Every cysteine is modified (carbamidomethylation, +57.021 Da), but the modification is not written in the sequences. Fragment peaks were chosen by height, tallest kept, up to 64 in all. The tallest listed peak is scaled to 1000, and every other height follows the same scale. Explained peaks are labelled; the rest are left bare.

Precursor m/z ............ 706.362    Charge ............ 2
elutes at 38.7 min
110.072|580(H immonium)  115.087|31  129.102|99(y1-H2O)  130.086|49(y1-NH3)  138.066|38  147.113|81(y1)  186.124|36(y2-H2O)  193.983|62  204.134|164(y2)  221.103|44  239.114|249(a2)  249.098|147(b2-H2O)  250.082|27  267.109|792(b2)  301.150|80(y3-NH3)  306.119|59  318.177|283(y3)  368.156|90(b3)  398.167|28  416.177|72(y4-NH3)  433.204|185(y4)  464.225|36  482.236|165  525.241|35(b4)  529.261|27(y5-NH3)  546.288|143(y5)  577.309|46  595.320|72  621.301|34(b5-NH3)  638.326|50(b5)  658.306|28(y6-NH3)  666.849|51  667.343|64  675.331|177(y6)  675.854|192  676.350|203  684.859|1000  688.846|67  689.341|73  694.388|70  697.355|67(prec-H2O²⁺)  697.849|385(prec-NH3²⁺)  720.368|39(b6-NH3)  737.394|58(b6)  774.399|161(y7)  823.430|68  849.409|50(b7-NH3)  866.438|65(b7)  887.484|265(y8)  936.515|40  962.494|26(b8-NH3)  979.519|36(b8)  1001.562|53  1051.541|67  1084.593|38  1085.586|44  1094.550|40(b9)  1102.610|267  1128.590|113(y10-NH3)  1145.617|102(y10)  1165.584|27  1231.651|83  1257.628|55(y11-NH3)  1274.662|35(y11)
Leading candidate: HETR(cit)LVEIDNGK
Posterior probability: 0.99
Monoisotopic mass: 1410.7103 Da | Share of listed intensity explained: 62% | From protein: Prelamin-A/C (LMNA, P02545) | Residues: 222-233 | Organism: Homo sapiens | Order taken from the database: none

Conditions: Origin (species): Homo sapiens. Sample conditions: material: saliva; clinical group: healthy; fraction: 1. Cleavage enzyme: trypsin. Method used for fragmentation: HCD.